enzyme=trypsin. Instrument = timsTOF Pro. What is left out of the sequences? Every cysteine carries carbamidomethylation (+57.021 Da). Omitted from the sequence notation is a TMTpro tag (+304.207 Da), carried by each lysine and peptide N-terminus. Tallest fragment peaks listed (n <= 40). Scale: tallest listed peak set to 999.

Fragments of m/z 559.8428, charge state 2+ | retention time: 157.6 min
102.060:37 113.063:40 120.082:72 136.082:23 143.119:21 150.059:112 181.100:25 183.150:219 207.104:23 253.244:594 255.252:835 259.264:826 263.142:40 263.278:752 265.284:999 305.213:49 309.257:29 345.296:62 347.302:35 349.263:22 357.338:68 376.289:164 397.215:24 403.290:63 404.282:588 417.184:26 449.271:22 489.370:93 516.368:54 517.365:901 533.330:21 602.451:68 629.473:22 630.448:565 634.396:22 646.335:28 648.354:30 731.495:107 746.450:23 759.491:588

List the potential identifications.
VILEPLM, high

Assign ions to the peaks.
y1+ (150.059) | y2+ (263.142) | b1+ (404.282) | b2+ (517.365) | b3+ (630.448) | b4+ (759.491) | a1+ (376.289) | a2+ (489.370) | a3+ (602.451) | a4+ (731.495) | intact tag (305.213)

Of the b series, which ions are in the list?
b1, b2, b3 and b4.

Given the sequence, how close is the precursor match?
-2.8 ppm, based on a calculated m/z of 559.8444.

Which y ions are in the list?
y1 and y2.